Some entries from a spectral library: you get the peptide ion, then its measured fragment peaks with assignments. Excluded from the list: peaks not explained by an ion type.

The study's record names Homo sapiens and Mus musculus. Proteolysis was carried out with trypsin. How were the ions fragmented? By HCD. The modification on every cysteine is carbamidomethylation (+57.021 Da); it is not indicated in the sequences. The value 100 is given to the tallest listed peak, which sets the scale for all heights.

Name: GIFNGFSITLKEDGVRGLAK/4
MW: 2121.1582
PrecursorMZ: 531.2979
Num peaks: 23
120.081 100 immonium F
129.102 18 y1-H2O
130.086 8 y1-NH3
143.118 72 a2
147.113 9 y1
171.113 13 b2
172.071 4 int NG
201.123 5 y2-NH3
262.118 12 int FN
319.140 6 int FNG
350.728 4 y7(2+)
564.320 4 y16(3+)
593.350 6 y11(2+)
643.873 25 y12(2+)
700.430 11 y13(2+)
743.928 31 y14(2+)
817.471 8 y15(2+)
845.981 25 y16(2+)
894.488 6 y17-NH3(2+)
902.997 12 y17(2+)
944.515 9 y9
1072.617 7 y10
1185.701 4 y11
How sure: 0.99

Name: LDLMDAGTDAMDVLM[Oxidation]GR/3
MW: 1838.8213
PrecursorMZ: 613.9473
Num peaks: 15
175.118 22 y1
201.124 55 a2
229.118 46 b2
232.139 20 y2
244.095 21 int DAG
318.113 21 int MDA
342.202 42 b3
379.175 34 y3
428.262 28 y4-CH4SO
492.260 75 y4
591.331 50 y5
642.357 52 y6-CH4SO
706.361 100 y6
773.394 28 y7-CH4SO
837.403 35 y7
How sure: 0.99

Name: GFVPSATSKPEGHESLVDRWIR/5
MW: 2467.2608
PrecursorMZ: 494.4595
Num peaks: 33
110.071 9 immonium H
120.081 87 immonium F
131.081 7 int SA-CO
157.097 19 int PS-CO
159.076 6 int SA
167.081 6 int PS-H2O
175.119 11 y1
177.102 74 a2
185.092 14 int PS
201.124 10 int SL
205.097 46 b2
216.134 14 int SK
217.082 5 int ES
304.167 5 b3
315.695 9 y4(2+)
522.802 7 y8(2+)
531.942 16 y13(3+)
542.284 50 b11-H2O(2+)
574.641 5 y14(3+)
587.321 9 y9(2+)
637.333 12 y16(3+)
661.014 20 y17(3+)
684.359 26 y11(2+)
690.025 45 y18(3+)
722.378 6 y19(3+)
748.886 7 y12(2+)
749.384 8 y12(2+) iso1
788.896 6 y13-NH3(2+)
797.410 100 y13(2+)
861.460 8 y14(2+)
904.977 9 y15(2+)
905.475 11 y15(2+) iso1
955.506 5 y16(2+)
How sure: 0.99

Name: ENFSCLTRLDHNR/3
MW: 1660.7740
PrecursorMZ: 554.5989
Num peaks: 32
110.071 6 immonium H
120.081 60 immonium F
133.043 4 immonium C(cam)
175.119 10 y1
216.098 5 a2
226.083 19 b2-H2O
227.064 3 b2-NH3
244.093 13 b2
289.164 3 y2
373.152 6 b3-H2O
405.722 6 y6(2+)
409.196 3 y3-NH3
426.221 33 y3
447.735 3 y7-NH3(2+)
456.244 26 y7(2+)
460.184 4 b4-H2O
503.777 4 y8-H2O(2+)
512.785 35 y8(2+)
541.249 4 y4
548.591 2 p-H2O(3+)
583.796 5 y9-H2O(2+)
584.289 8 y9-NH3(2+)
592.801 55 y9(2+)
627.313 8 y10-H2O(2+)
627.802 10 y10-NH3(2+)
636.317 100 y10(2+)
654.333 6 y5
700.847 5 y11-H2O(2+)
701.339 9 y11-NH3(2+)
709.851 65 y11(2+)
758.362 8 y12-NH3(2+)
766.875 12 y12(2+)
How sure: 0.99

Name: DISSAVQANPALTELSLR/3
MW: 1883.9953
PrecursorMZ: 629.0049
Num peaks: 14
158.093 9 y1-NH3
175.119 84 y1
201.123 100 a2
229.119 29 b2
288.203 25 y2
488.319 13 y4
617.363 11 y5
701.390 20 y6-NH3
718.410 43 y6
831.495 41 y7
902.523 11 y8
999.581 49 y9
1113.617 15 y10
1184.662 16 y11
How sure: 0.99

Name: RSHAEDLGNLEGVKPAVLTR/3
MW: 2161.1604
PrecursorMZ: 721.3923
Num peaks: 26
110.071 37 immonium H
175.119 13 y1
225.098 15 int SH
328.707 11 y6(2+)
348.655 7 b6(2+)
392.756 13 y7(2+)
470.802 22 y9(2+)
490.729 56 b9(2+)
547.273 24 b10(2+)
581.277 8 b5
611.793 9 b11(2+)
631.789 11 b12-NH3(2+)
640.306 38 b12(2+)
656.413 100 y6
696.307 15 b6
715.389 38 p-H2O(3+)
715.713 49 p-NH3(3+)
733.938 15 y14(2+)
784.510 25 y7
940.591 44 y9
980.453 32 b9
1069.636 32 y10
1222.584 17 b11
1279.613 15 b12
1350.671 9 a13
1378.666 26 b13
How sure: 0.99